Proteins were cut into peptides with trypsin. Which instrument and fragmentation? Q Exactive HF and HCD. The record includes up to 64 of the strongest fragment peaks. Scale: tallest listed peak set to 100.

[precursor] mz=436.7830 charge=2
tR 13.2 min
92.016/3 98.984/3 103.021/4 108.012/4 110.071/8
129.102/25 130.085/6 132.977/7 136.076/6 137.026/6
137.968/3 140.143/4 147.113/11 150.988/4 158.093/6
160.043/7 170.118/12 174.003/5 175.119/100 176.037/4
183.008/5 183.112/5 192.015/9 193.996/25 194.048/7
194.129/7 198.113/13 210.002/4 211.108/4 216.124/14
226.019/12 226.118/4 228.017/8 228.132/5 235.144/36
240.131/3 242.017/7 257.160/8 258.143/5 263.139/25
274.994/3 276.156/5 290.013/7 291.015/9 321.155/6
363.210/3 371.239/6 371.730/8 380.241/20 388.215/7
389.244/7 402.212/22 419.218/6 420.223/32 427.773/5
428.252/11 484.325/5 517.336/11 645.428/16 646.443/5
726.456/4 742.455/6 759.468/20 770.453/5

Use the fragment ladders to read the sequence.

Precursor: m/z 436.7830; charge: 2+; neutral mass: 871.551 Da.

Reading from the C-terminal end, the y series starts at water plus a proton (19.018):
y1 147.113: +128.095 = K
y2 276.156: +129.043 = E
y3 389.244: +113.088 = L/I
y4 517.336: +128.092 = K
y5 645.428: +128.092 = K
y6 759.468: +114.040 = N
Mass difference, last y ion to MH+: 113.09 = L/I

b ions read from the N-terminal end; the starting point is a proton (1.007):
b2 228.132: +227.125 = possibly A + R, or L/I + N, or Q + V (order not shown)
b4 484.325: +256.193 = maybe K + K
b6 726.456: +242.131 = possibly E + L/I, or K + N (order not shown)
The gap from the last b ion to the whole peptide (MH+, less water) is 128.09, which corresponds to K

Matched peptide: INKKIEK. Calculated mass: 871.549 Da. The steps do not tell L from I, so the letters chosen there are not shown by the ladders.

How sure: 0.99
Fragment assignments: [(129.102, "y1-H2O+"), (759.468, "y6+"), (380.241, "y6++"), (645.428, "y5+"), (517.336, "y4+"), (147.113, "y1+"), (371.730, "y6-NH3++"), (389.244, "y3+"), (130.085, "y1-NH3+"), (742.455, "y6-NH3+"), (371.239, "y6-H2O++"), (427.773, "p-H2O++"), (228.132, "b2+"), (484.325, "b4+"), (276.156, "y2+"), (258.143, "y2-H2O+"), (726.456, "b6+"), (211.108, "b2-NH3+")]